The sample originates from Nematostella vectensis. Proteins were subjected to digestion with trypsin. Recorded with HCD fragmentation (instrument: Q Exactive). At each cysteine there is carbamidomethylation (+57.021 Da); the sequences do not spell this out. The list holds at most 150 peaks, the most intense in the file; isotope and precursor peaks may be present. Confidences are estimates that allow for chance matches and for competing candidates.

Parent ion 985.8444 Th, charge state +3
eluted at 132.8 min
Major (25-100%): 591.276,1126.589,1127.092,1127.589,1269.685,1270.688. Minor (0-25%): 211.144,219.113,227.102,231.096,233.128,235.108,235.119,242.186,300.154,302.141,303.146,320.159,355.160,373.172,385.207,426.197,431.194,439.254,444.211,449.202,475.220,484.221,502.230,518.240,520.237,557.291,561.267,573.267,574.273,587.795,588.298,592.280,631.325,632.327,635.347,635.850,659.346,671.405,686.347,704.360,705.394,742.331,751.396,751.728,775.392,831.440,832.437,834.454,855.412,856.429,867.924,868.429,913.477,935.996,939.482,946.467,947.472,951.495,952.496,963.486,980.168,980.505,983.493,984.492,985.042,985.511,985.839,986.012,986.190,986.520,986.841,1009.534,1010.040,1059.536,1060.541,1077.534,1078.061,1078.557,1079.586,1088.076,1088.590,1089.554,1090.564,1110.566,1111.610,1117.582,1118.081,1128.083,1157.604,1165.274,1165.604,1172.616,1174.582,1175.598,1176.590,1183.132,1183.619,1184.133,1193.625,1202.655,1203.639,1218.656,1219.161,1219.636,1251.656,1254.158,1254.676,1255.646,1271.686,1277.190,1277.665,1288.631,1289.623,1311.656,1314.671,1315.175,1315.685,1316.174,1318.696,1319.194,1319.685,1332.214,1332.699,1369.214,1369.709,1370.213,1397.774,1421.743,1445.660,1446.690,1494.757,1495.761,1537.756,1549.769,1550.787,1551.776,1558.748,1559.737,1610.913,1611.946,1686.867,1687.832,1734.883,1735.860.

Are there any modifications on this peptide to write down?
None to report.

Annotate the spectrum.
518.240: y4; 631.325: y5 +L; 831.440: y7 +SI; 946.467: y8 +D; 1059.536: y9 +I; 1172.616: y10 +L; 1269.685: y11 +P; 635.347: y11++; 1397.774: y12 +K; 935.996: y17++; 1009.534: y18++ +F; 1078.061: y19++ +H; 1126.589: y20++ +P; 1183.132: y21++ +I; 1218.656: y22++ +A; 1254.158: y23++ +A; 1318.696: y24++ +E; 1369.214: y25++ +T; 219.113: b2 +AF; 320.159: b3 +T; 449.202: b4 +E; 520.237: b5 +A; 591.276: b6 +A; 704.360: b7 +I; 1445.660: b14; 1558.748: b15 +L; 1686.867: b16 +K; 1219.636: b23++; 1251.656: y11-H2O; 1117.582: y20-H2O++; 1118.081: y20-NH3++; 431.194: b4-H2O; 502.230: b5-H2O; 573.267: b6-H2O; 686.347: b7-H2O; 980.168: prec-NH3+++; 211.144: int(IP); 231.096: int(TE); 235.108: int(FS); 235.119: int(PH); 242.186: int(LK); 300.154: int(GEL); 373.172: int(TEAA); 385.207: int(EAAI); 439.254: int(PLID); 574.273: b6-H2O 13C; 592.280: b6 13C; 632.327: y5 13C; 635.850: y11++ 13C; 832.437: y7 13C; 947.472: y8 13C; 980.505: prec-NH3+++ 13C; 1010.040: y18++ 13C; 1060.541: y9 13C; 1078.557: y19++ 13C; 1127.092: y20++ 13C; 1127.589: y20++ 13C2; 1128.083: y20++ 13C3; 1219.161: y22++ 13C; 1270.688: y11 13C; 1271.686: y11 13C2; 1319.194: y24++ 13C; 1319.685: y24++ 13C2; 1369.709: y25++ 13C; 1370.213: y25++ 13C2

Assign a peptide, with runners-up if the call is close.
AFTEAAIPHFSSGELKPLIDSILPMDR (99%)

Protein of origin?
Enoyl reductase (ER) domain-containing protein (NEMVEDRAFT_v1g220205, A7T010), residues 279 to 305.

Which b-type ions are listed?
b2, b3, b4, b5, b6, b7, b14, b15, b16 and b23.